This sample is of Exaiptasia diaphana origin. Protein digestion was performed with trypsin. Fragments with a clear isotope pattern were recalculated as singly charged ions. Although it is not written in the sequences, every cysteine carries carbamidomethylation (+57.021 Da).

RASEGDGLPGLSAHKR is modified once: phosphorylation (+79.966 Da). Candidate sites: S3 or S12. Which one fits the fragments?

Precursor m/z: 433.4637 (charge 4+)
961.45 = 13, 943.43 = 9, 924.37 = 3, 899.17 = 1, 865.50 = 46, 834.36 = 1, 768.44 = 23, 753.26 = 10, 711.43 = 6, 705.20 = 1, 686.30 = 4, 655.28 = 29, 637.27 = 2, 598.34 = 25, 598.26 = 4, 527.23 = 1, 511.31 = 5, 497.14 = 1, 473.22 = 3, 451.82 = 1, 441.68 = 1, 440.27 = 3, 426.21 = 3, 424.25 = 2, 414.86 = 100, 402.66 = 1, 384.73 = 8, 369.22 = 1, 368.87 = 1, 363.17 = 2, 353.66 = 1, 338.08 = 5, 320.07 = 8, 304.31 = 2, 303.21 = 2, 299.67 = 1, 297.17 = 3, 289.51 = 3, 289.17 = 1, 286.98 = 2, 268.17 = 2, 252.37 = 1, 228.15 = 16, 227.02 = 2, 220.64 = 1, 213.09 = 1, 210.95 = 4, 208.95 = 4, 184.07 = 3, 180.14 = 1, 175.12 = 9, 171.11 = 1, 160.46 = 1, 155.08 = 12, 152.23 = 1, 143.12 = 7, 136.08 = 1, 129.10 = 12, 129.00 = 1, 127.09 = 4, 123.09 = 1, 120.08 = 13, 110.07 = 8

Localized to S3: RAS(ph)EGDGLPGLSAHKR. For y5 at 598.34, y7 at 768.44 and y8 at 865.50, S3 gives a match and placement on S12 gives none.

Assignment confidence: confident, 99%
Peak identities:
| m/z | ion |
|---|---|
| 110.07 | imm. H |
| 127.09 | PG-CO internal |
| 143.12 | GL-CO internal |
| 155.08 | PG internal |
| 171.11 | GL internal |
| 175.12 | y1 |
| 220.64 | y3^2 |
| 228.15 | b2 |
| 268.17 | GLP internal |
| 289.17 | y8^3 |
| 297.17 | b3-H3PO4 |
| 299.67 | y5^2 |
| 303.21 | y2 |
| 384.73 | y7^2 |
| 424.25 | y8-H2O^2 |
| 426.21 | b4-H3PO4 |
| 440.27 | y3 |
| 511.31 | y4 |
| 598.26 | b6-H3PO4 |
| 598.34 | y5 |
| 655.28 | b7-H3PO4 |
| 711.43 | y6 |
| 753.26 | b7 |
| 768.44 | y7 |
| 865.50 | y8 |